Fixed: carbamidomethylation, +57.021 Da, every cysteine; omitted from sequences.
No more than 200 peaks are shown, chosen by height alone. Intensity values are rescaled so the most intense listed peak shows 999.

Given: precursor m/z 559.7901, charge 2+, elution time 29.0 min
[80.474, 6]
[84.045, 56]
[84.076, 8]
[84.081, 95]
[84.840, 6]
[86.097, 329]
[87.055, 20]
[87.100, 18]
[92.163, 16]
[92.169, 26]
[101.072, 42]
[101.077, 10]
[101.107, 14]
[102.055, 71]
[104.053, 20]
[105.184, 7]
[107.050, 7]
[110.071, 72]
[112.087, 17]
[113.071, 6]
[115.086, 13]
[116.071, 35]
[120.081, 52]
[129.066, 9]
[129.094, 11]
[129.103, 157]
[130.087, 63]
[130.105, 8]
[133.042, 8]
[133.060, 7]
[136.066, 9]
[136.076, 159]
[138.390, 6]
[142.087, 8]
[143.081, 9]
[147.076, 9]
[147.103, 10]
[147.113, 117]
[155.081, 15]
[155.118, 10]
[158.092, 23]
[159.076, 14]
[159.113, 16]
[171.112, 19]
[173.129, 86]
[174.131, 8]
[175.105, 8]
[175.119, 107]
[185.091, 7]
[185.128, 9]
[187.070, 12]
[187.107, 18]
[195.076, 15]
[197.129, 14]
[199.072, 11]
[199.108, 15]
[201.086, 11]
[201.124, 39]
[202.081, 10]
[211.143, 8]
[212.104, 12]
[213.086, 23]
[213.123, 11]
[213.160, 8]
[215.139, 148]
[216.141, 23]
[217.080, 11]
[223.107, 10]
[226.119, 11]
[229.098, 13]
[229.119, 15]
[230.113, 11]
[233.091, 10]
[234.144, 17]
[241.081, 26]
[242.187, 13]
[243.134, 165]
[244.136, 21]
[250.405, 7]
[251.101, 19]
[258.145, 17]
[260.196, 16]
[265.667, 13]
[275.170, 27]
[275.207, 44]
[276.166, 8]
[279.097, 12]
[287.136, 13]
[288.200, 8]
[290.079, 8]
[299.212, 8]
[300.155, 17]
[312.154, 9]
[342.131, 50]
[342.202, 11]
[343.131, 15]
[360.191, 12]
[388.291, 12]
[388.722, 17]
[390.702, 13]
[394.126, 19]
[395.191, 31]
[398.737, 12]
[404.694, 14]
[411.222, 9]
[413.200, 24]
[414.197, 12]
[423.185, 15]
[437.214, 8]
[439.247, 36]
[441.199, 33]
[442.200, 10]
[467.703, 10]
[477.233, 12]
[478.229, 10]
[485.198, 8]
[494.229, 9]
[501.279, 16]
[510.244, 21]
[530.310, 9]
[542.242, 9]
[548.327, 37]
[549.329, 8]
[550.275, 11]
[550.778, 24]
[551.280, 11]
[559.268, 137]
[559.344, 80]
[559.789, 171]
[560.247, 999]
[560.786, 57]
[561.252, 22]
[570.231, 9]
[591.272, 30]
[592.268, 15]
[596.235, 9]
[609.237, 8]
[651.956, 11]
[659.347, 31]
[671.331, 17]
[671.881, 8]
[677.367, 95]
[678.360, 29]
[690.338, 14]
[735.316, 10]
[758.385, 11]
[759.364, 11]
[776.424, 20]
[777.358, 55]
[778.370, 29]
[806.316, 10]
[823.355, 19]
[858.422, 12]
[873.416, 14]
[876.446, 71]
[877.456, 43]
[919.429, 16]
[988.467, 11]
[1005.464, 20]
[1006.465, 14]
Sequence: LEVSVNSDQK
How sure: 0.99
Next best: none in contention
Modified residues: none
Chemical formula: C46H79N13O19
Share of listed intensity explained: 35%
Backbone bonds with an ion: 8 of 9
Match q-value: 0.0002
Precursor neutral mass: 1117.566 Da
Order taken from the database: S7-D8
Fragment annotation: y1 147.113 | y2 275.170 | y4 477.233 | y5 591.272 | y6 690.338 | y7 777.358 | y8 876.446 | y9 1005.464 | b2 243.134 | b3 342.202 | y1-H2O 129.103 | y1-NH3 130.087 | y2-NH3 258.145 | y5-H2O++ 287.136 | y7-H2O 759.364 | y8-H2O 858.422 | y9-NH3 988.467 | b4-H2O 411.222 | a2 215.139 | precursor-H2O++ 550.778 | precursor++ 559.789 | imm E-H2O 84.045 | imm K-NH3 84.081 | imm L/I 86.097 | imm N 87.055 | imm Q 101.072 | imm K 101.107 | imm E 102.055 | imm L/I iso1 87.100 | y1-H2O iso1 130.105 | a2 iso1 216.141 | b2 iso1 244.136 | precursor-H2O++ iso1 551.280 | y8 iso1 877.456 | y9 iso1 1006.465

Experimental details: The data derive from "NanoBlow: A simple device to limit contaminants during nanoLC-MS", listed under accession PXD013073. Sample organism: Mus musculus. Conditions of this sample: material: brain tryptic digest; dose: 100 ng peptide injected. Protease used: trypsin. The peptide ions were fragmented by HCD; the mass spectrometer was Q Exactive.